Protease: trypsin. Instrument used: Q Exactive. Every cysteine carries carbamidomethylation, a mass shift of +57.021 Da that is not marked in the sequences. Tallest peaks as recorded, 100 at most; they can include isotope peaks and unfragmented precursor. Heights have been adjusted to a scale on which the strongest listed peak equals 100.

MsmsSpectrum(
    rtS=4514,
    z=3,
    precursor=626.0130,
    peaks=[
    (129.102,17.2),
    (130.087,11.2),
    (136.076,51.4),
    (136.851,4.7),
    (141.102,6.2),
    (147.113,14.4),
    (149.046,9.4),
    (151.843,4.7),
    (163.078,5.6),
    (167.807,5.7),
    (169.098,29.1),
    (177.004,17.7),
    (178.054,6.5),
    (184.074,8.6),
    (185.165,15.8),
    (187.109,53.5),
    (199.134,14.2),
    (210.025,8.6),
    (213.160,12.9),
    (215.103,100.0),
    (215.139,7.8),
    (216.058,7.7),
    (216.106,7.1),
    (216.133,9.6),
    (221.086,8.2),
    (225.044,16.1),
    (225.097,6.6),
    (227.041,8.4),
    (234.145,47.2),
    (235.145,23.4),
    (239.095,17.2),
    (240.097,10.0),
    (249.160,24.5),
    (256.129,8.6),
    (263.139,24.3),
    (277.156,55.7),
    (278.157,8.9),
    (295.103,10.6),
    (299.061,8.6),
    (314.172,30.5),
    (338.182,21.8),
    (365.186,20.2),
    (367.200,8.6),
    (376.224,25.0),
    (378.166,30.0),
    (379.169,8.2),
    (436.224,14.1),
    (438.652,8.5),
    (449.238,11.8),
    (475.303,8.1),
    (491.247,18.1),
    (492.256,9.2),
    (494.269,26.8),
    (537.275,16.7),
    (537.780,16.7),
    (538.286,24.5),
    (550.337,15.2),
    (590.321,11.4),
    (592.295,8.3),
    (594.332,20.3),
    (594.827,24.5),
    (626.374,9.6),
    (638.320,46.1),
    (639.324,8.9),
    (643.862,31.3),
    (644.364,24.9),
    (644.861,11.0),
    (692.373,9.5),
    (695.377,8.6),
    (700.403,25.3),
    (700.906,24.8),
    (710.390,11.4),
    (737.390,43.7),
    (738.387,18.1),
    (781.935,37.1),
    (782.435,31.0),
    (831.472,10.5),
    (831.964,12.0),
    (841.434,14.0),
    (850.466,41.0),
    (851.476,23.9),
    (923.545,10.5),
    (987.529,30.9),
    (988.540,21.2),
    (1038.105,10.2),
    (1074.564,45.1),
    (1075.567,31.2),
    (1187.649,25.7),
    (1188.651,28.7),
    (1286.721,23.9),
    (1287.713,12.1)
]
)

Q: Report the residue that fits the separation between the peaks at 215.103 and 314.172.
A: gap=99.069; residue=valine (V); residue mass=99.068

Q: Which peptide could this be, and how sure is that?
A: VDVYLVLSHLVTTAMSK, near certain, 99%

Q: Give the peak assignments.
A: 129.102 is y(1)-H2O | 130.087 is y(1)-NH3 | 136.076 is imm Y | 147.113 is y(1) | 185.165 is internal-LV-CO | 187.109 is a(2) | 213.160 is internal-LV | 215.103 is b(2) | 216.106 is b(2) iso1 | 216.133 is y(2)-H2O | 225.097 is internal-SH | 234.145 is y(2) | 235.145 is internal-VY-CO | 249.160 is internal-YL-CO | 263.139 is internal-VY | 277.156 is internal-YL | 278.157 is internal-YL iso1 | 314.172 is b(3) | 338.182 is internal-LSH | 365.186 is y(3) | 376.224 is internal-VYL | 378.166 is internal-DVY | 379.169 is internal-DVY iso1 | 436.224 is y(4) | 494.269 is y(9)++ | 537.275 is y(5) | 537.780 is y(10)++ | 590.321 is b(5) | 594.332 is y(11)++ | 638.320 is y(6) | 639.324 is y(6) iso1 | 643.862 is y(12)++ | 644.364 is y(12)++ iso1 | 644.861 is y(12)++ iso2 | 700.403 is y(13)++ | 700.906 is y(13)++ iso1 | 737.390 is y(7) | 738.387 is y(7) iso1 | 781.935 is y(14)++ | 782.435 is y(14)++ iso1 | 831.472 is y(15)++ | 850.466 is y(8) | 851.476 is y(8) iso1 | 987.529 is y(9) | 988.540 is y(9) iso1 | 1074.564 is y(10) | 1075.567 is y(10) iso1 | 1187.649 is y(11) | 1188.651 is y(11) iso1 | 1286.721 is y(12) | 1287.713 is y(12) iso1

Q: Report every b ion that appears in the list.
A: b2, b3 and b5.

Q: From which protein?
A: Very-long-chain 3-oxoacyl-CoA reductase (FUG_LOCUS18774, A0A2H3GMC4, Gibberella zeae), residues 234 to 250.

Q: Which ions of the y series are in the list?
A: y1, y2, y3, y4, y5, y6, y7, y8, y9, y10, y11, y12, y13, y14 and y15.

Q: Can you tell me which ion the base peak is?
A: m/z 215.103 is b(2): the first 2 residues (VD), charge 1+.